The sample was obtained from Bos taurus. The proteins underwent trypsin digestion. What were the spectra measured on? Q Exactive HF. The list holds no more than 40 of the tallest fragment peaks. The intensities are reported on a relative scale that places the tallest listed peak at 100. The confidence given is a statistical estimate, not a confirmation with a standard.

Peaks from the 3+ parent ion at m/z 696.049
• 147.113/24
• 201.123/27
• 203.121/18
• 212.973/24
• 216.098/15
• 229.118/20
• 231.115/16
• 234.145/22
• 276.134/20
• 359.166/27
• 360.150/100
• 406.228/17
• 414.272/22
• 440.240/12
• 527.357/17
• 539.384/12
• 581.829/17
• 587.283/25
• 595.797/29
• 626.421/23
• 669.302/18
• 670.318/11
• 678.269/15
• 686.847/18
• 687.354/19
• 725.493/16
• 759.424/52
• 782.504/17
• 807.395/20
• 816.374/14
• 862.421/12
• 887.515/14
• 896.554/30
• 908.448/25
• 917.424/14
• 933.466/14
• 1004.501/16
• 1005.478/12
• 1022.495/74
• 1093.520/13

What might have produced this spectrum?
#1 SVKVIVVGNPANTNC(+71.04)LTASK (very high)

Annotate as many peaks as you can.
147.11 y1 +K, 234.15 y2 +S, 406.23 y4 +TA, 807.40 y7 +NC(+71.04)L, 908.45 y8 +T, 1022.50 y9 +N, 1093.52 y10 +A, 595.80 y11++ +P, 414.27 b4, 527.36 b5 +I, 626.42 b6 +V, 725.49 b7 +V, 782.50 b8 +G, 896.55 b9 +N, 1004.50 y9-H2O, 1005.48 y9-NH3, 587.28 y11-NH3++, 216.10 internal NT